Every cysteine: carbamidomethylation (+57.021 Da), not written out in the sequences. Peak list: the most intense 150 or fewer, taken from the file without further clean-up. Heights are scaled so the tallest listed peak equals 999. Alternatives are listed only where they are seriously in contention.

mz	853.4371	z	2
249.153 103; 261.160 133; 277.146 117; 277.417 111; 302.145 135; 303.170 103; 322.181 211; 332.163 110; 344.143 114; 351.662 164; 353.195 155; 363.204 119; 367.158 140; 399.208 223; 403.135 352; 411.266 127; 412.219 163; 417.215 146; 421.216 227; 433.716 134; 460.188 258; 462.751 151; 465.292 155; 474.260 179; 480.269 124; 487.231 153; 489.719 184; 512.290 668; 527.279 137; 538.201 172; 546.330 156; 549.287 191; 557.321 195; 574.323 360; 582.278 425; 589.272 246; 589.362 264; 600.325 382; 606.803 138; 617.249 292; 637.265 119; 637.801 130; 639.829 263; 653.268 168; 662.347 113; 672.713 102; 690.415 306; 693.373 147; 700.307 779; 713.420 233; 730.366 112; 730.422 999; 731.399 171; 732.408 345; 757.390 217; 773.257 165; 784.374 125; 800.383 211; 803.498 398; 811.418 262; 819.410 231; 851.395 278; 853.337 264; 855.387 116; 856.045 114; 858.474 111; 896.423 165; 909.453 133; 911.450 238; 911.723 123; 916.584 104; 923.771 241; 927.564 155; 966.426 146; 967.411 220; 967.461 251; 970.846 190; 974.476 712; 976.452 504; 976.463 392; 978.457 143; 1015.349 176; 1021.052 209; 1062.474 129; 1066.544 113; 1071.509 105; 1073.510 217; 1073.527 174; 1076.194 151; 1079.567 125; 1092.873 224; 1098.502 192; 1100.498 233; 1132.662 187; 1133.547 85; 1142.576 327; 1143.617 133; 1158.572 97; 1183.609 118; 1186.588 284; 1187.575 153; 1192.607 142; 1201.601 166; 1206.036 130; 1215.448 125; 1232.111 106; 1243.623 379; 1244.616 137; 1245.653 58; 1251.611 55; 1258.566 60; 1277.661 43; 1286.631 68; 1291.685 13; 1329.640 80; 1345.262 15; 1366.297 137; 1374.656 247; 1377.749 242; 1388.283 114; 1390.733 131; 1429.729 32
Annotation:
- y7, 730.422
- y8 +Q, 858.474
- y13, 1429.729
- b5, 574.323
- b8 +NCQ, 976.452
- b9 +P, 1073.510
- b10 +L, 1186.588
- b11 +G, 1243.623
- b12 +M, 1374.656
- a5, 546.330
- b11 isotope, 1244.616
Suggested sequence: IYPTVNCQPLGMISL (confidence 60%); alternatively another sequence or form (confidence 40%)

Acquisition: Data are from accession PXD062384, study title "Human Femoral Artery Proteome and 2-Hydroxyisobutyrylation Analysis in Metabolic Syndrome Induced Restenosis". This one is from Homo sapiens. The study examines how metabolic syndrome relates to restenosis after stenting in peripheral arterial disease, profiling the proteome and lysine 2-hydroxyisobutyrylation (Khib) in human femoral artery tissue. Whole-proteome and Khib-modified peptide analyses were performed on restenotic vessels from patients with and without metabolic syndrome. The peptides result from digestion with trypsin. Spectrometer: timsTOF Pro. Charge deconvolution was applied to those fragments whose charge was readable.